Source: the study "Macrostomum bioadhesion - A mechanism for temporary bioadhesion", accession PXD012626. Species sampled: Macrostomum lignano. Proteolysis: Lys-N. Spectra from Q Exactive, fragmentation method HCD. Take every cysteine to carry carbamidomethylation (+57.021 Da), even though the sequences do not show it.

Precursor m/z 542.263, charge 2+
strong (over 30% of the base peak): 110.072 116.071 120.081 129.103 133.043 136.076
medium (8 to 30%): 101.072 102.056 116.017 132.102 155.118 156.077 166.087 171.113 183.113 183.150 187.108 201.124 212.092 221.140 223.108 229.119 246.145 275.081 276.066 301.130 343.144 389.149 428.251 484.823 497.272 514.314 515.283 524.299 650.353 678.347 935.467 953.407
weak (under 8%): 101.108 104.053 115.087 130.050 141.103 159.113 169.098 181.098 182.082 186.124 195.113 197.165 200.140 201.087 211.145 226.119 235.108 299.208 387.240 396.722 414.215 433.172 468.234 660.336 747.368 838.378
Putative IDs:
1. KVAESYCNL (prob. 0.99)
Modified residues: only the fixed ones; Chemical formula: C46H74N12O16S; Calculated monoisotopic mass: 1082.5066 Da; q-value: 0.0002; Residues the ladder does not order: K1-A3
Fragment matches:
ion	m/z
imm Y	136.076
imm C(cam)	133.043
b5+	515.283
y1+	132.102
b6+	678.347
y2-NH3+	229.119
imm E	102.056
y2+	246.145
y3-NH3+	389.149
b5-H2O+	497.272
b4+	428.251
a6+	650.353
b6-H2O+	660.336
b3+	299.208
b2-NH3+	211.145
a1+	101.108
b7+	838.378